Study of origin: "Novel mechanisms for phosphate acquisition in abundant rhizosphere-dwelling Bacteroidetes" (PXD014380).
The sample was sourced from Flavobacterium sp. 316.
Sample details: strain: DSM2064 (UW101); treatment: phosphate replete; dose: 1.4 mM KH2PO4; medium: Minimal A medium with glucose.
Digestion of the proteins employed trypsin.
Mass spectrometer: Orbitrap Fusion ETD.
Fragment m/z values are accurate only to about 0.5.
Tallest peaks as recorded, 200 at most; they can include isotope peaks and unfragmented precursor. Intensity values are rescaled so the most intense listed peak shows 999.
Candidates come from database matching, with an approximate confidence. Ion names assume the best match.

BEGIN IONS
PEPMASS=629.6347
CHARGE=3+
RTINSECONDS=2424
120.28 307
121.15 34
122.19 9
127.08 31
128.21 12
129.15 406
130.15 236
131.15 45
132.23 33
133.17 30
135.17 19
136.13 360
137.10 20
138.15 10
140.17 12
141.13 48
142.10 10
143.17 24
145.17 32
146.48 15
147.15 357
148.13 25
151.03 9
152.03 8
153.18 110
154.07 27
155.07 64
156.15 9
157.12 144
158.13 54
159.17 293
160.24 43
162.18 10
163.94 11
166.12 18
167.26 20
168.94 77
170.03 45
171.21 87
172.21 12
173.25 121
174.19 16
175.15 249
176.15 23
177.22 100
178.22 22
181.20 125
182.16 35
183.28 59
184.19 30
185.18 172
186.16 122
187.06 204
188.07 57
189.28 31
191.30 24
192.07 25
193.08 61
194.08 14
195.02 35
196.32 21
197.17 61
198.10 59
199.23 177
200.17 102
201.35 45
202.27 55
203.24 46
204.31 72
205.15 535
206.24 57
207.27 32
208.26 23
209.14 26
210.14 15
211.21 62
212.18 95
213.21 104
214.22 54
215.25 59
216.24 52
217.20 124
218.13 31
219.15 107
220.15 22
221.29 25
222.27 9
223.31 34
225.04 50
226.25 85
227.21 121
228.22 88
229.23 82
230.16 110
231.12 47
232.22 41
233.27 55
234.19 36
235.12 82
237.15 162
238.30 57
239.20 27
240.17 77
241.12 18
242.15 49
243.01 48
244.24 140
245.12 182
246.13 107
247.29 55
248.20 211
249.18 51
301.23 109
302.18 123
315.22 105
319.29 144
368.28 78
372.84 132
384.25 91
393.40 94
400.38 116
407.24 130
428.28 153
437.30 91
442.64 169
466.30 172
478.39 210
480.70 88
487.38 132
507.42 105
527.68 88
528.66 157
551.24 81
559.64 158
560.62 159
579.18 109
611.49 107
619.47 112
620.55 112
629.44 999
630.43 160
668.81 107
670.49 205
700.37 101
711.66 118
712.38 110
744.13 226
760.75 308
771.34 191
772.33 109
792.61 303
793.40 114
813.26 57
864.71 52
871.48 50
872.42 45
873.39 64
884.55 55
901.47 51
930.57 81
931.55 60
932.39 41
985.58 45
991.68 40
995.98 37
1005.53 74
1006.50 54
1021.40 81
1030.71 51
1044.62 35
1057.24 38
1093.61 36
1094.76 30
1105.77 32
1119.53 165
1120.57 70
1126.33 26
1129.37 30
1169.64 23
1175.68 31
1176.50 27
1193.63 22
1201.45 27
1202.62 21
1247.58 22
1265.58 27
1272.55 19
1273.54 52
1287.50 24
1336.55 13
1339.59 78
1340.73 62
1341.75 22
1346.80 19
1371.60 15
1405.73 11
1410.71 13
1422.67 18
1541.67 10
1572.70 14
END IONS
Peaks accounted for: y1 +K = 147.15 | y2 +T = 248.20 | y3 +A = 319.29 | y4 +F = 466.30 | y5(2+) +Y = 315.22 | y6 +A = 700.37 | y7 +A = 771.34 | y9 +PH = 1005.53 | y11 +GG = 1119.53 | y11(2+) = 560.62 | y13 +GY = 1339.59 | y13(2+) = 670.49 | y14(2+) +M[Oxidation] = 744.13 | y15(2+) +P = 792.61 | b2 +FG = 205.15 | y1-18 = 129.15 | y2-18 = 230.16 | y3-18 = 301.23 | y3-17 = 302.18 | y12-17 = 1265.58 | a2 = 177.22 | F immonium = 120.28 | Y immonium = 136.13 | y7 isotope = 772.33 | y9 isotope = 1006.50 | y11 isotope = 1120.57 | y13 isotope = 1340.73
Peptide: FGVPM[Oxidation]GYGGPHAAYFATK
Conf.: 99%
Formula: C89H123N21O23S | Error: +0.1 ppm | Share of listed intensity explained: 28% | From protein: Glycine dehydrogenase (decarboxylating) (gcvP, A0AAC9D079) | Observed mass: 1885.882 Da